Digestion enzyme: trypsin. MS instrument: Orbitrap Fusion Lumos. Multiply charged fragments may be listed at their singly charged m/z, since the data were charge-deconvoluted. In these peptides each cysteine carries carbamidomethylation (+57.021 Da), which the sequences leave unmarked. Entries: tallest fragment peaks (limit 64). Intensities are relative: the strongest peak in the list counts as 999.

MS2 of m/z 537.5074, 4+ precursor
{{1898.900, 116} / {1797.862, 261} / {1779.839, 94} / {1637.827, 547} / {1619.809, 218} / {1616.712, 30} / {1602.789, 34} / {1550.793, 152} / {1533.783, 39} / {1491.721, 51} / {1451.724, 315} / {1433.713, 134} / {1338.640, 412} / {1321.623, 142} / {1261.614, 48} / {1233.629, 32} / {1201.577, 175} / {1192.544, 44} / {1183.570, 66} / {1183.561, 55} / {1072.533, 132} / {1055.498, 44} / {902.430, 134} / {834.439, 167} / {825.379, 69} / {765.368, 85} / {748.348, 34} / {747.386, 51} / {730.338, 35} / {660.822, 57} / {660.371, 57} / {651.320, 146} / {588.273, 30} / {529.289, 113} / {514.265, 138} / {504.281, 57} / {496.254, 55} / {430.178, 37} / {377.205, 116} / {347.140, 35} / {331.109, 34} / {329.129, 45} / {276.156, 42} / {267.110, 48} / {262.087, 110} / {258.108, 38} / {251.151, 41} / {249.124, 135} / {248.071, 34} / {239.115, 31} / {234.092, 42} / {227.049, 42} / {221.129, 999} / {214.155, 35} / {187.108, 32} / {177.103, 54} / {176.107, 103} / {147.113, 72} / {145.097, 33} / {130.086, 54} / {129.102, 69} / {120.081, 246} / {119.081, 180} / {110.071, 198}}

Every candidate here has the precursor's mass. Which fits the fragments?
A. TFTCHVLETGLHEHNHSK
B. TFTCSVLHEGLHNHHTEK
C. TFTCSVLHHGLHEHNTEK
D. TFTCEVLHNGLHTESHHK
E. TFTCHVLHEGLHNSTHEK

Answer: B

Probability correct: 0.99
Peak identities: 221.129 a2, 1637.827 y14, 1338.640 y11, 1451.724 y12, 1797.862 y15, 120.081 imm(F), 1619.809 y14-H2O, 110.071 imm(H), 1201.577 y10, 1550.793 y13, 651.320 y5, 1321.623 y11-NH3, 514.265 y4, 249.124 b2, 902.430 y7, 1433.713 y12-H2O, 1072.533 y9, 377.205 y3, 1898.900 y16, 262.087 internal TC, 1779.839 y15-H2O, 765.368 y6, 147.113 y1, 129.102 y1-H2O, 660.822 y11-H2O^2, 496.254 y4-H2O, 1183.561 y10-H2O, 130.086 y1-NH3, 267.110 internal HE, 329.129 internal CSV-H2O, 1055.498 y9-NH3, 276.156 y2, 234.092 internal TC-CO, 251.151 internal LH, 347.140 internal CSV, 248.071 internal CS, 748.348 y6-NH3, 187.108 internal SV, 239.115 internal HT